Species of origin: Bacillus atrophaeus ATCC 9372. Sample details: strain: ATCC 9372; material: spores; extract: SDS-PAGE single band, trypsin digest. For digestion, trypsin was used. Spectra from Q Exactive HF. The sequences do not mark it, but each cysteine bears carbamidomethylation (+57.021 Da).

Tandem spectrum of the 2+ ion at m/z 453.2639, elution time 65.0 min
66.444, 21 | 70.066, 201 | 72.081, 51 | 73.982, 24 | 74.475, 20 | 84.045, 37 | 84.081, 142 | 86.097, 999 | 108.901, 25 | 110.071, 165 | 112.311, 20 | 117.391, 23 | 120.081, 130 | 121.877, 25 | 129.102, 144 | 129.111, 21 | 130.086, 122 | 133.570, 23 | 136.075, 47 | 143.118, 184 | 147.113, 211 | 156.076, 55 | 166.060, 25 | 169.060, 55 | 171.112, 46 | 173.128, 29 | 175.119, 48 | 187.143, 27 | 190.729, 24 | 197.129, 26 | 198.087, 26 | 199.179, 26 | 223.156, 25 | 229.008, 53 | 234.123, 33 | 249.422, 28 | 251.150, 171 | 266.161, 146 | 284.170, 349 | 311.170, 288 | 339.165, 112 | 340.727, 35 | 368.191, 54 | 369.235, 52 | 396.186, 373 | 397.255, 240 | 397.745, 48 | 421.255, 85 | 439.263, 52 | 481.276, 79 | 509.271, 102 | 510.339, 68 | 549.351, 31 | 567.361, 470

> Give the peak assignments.
147.11 = y1+ +K; 284.17 = y2+ +H; 397.26 = y3+ +I; 510.34 = y4+ +I; 567.36 = y5+ +G; 340.73 = y6++ +L; 369.24 = y7++ +G; 397.75 = y8++ +G; 169.06 = b2+ +(pyro)-QG; 339.17 = b4+ +GL; 396.19 = b5+ +G; 509.27 = b6+ +I; 129.10 = y1-H2O+; 130.09 = y1-NH3+; 266.16 = y2-H2O+; 84.05 = a1+; 198.09 = a3+; 311.17 = a4+; 368.19 = a5+; 481.28 = a6+; 143.12 = internal-GL-CO; 171.11 = internal-GL; 223.16 = internal-IH-CO; 251.15 = internal-IH; 421.26 = internal-GIIH; 84.08 = imm. K-NH3; 86.10 = imm. L/I; 110.07 = imm. H

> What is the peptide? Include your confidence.
(pyro)-QGGLGIIHK
ID confidence: 99%

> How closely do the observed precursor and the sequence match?
We calculate m/z 453.2638, so the error is +0.2 ppm.

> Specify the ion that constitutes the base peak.
The peak at m/z 86.097 belongs to imm. L/I, i.e. the immonium ion of leucine or isoleucine.